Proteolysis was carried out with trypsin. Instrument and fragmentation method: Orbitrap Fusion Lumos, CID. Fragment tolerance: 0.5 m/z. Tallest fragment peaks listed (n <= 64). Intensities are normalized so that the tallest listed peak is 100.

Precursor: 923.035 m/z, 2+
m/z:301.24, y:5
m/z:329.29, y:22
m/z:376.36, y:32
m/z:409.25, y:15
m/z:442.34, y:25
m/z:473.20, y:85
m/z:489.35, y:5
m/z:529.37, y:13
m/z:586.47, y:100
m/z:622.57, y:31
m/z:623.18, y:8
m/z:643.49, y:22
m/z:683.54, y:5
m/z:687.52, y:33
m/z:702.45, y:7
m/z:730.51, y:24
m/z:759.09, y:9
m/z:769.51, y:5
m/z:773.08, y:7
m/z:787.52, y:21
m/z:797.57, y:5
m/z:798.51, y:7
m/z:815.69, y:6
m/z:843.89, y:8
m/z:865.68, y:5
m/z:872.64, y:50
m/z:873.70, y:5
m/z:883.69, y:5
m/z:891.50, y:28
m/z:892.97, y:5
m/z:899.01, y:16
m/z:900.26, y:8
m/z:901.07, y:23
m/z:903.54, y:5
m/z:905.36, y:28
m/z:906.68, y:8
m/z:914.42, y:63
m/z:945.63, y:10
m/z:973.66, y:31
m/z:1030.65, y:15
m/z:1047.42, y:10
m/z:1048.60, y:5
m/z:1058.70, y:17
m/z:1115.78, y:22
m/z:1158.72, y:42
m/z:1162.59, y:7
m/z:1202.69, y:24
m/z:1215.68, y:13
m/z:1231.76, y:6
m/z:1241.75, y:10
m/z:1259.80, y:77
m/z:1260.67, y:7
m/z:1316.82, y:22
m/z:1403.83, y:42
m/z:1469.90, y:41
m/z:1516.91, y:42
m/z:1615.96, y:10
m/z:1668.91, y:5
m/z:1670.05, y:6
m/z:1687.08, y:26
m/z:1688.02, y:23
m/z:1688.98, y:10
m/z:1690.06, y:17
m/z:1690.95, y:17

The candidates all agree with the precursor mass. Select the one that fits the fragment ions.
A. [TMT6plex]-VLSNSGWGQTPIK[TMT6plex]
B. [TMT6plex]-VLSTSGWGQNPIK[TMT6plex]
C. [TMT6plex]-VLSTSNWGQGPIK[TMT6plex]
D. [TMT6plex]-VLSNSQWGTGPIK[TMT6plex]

A

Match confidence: near certain, 99%
Annotated peaks: {"a_1": 301.24, "b_1": 329.29, "y_1": 376.36, "b_2": 442.34, "y_2": 489.35, "b_3": 529.37, "y_3": 586.47, "b_4": 643.49, "y_4": 687.52, "b_5": 730.51, "y_12^2+": 759.09, "b_6-18": 769.51, "b_6": 787.52, "y_5-18": 797.57, "y_5-17": 798.51, "y_5": 815.69, "y_6": 872.64, "y_6 isotope": 873.70, "parent-18^2+": 914.42, "a_7": 945.63, "b_7": 973.66, "b_8": 1030.65, "y_7": 1058.70, "y_8": 1115.78, "b_9": 1158.72, "y_9": 1202.69, "a_10": 1231.76, "b_10-18": 1241.75, "b_10": 1259.80, "b_10 isotope": 1260.67, "y_10": 1316.82, "y_11": 1403.83, "b_12": 1469.90, "y_12": 1516.91}